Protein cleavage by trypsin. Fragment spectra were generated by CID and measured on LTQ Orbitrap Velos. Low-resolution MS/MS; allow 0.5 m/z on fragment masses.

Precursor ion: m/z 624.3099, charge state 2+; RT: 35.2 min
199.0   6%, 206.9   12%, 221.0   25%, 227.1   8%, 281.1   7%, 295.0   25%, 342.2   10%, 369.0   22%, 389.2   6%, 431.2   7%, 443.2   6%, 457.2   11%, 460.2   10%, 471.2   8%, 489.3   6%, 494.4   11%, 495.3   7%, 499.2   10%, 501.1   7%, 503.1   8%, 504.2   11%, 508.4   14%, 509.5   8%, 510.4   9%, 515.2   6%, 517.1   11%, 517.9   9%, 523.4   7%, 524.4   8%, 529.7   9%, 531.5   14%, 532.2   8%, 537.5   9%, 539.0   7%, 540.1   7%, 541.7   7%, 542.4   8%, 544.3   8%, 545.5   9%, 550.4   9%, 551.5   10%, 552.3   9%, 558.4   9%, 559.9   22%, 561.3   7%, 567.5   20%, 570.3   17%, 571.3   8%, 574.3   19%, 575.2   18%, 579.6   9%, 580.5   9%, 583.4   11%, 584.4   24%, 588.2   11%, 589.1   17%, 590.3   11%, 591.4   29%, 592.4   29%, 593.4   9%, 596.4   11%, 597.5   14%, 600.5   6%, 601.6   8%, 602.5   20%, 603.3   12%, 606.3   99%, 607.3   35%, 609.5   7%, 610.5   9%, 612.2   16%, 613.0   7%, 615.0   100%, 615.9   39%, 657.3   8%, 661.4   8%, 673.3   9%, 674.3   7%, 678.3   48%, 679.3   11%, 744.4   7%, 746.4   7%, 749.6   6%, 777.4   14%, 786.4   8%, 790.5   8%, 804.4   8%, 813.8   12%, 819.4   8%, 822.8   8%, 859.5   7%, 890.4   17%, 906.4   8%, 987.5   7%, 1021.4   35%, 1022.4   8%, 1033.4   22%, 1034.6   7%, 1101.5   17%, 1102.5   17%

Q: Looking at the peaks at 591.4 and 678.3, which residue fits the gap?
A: With a residue mass of 87.0, serine (S) matches the gap of 86.9.

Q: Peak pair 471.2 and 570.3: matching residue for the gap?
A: The peaks are 99.1 apart, matching valine (V) with residue mass 99.1.

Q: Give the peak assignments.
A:
615.0  prec-H2O++
678.3  y6+
1021.4  y9+
591.4  y5+
574.3  y5-NH3+
1101.5  b10+
570.3  b5+
777.4  y7+
679.3  y6+ M+1
504.2  y4+
342.2  b3+
1022.4  y9+ M+1
471.2  b4+
571.3  b5+ M+1
906.4  y8+
657.3  b6+
227.1  b2+
859.5  b8+
744.4  b7+
389.2  y3+
443.2  a4+

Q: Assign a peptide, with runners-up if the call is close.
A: LLDEVSSDNKQ
P(correct): 99%

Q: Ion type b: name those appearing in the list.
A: b2, b3, b4, b5, b6, b7, b8 and b10.

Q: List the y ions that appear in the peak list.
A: y3, y4, y5, y6, y7, y8 and y9.

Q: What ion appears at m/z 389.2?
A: The peak at m/z 389.2 is assigned to y3+, which represents the last 3 residues (NKQ), charge 1+.